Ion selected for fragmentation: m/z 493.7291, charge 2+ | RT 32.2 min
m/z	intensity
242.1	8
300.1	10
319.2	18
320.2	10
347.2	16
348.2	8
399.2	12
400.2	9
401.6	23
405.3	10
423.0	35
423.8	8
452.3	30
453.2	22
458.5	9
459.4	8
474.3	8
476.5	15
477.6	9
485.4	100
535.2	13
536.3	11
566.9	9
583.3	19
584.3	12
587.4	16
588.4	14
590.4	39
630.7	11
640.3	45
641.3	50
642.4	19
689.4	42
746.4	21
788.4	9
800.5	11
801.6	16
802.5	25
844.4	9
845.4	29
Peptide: AAGFGMGYGR [0.99]
Modifications: none
Matched intensity: 24%
Cleavages seen: 4 of 9
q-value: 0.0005
Precursor neutral mass: 985.444 Da
Annotated peaks: 319.2 -> a4, 347.2 -> b4, 423.0 -> y8^2, 452.3 -> y4, 535.2 -> b6, 583.3 -> y5, 640.3 -> y6, 844.4 -> y8

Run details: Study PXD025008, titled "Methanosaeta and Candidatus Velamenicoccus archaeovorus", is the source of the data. The sample: run type: fraction series; organism: Methanosaeta and Candidatus Velamenicoccus archaeovorus (enrichment culture); material: cells; medium: methanogenic medium with limonene as carbon source; fraction: gel slice 10. The proteins underwent trypsin digestion. The instrument in this experiment was LTQ Orbitrap Velos; ions were fragmented by CID. Fragments were measured at unit resolution, so match them within 0.5 m/z.